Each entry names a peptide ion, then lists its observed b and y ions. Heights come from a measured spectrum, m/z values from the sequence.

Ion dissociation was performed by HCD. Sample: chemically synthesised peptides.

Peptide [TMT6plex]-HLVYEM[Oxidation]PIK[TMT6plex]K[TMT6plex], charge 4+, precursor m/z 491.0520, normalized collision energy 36
<pre>
• 184.118: 1 b1++
• 240.660: 5 b2++
• 290.194: 7 b3++
• 315.228: 3 y4+++
• 367.229: 35 b1
• 367.270: 9 y2++
• 371.726: 5 b4++
• 376.276: 8 y1
• 423.812: 9 y3++
• 436.247: 6 b5++
• 472.339: 100 y4++
• 480.313: 45 b2
• 545.857: 11 y5++
• 579.382: 40 b3
• 610.378: 6 y6++
• 691.910: 5 y7++
• 733.534: 2 y2
• 742.445: 8 b4
• 871.488: 6 b5
• 943.670: 2 y4
</pre>

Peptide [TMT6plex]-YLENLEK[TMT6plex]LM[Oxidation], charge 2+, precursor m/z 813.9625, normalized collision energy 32
<pre>
• 166.053: 1 y1
• 279.137: 1 y2
• 393.234: 38 b1
• 506.318: 24 b2
• 635.360: 28 b3
• 636.395: 10 y3
• 674.897: 87 b7++
• 731.440: 100 b8++
• 749.403: 17 b4
• 765.438: 6 y4
• 862.487: 12 b5
• 878.522: 3 y5
• 991.530: 17 b6
• 992.565: 8 y6
• 1121.607: 6 y7
• 1234.691: 7 y8
</pre>

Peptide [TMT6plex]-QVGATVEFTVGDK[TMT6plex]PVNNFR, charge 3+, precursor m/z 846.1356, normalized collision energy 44
<pre>
• 120.081: 51 imm. F
• 175.119: 39 y1
• 322.187: 11 y2
• 358.229: 100 b1
• 436.230: 8 y3
• 457.297: 30 b2
• 514.319: 41 b3
• 550.273: 10 y4
• 552.330: 11 y7++
• 585.356: 44 b4
• 649.342: 6 y5
• 686.403: 53 b5
• 746.394: 24 y6
• 785.472: 17 b6
• 914.514: 22 b7
• 1061.583: 7 b8
• 1103.652: 27 y7
• 1218.679: 4 y8
• 1275.701: 7 y9
• 1374.769: 4 y10
</pre>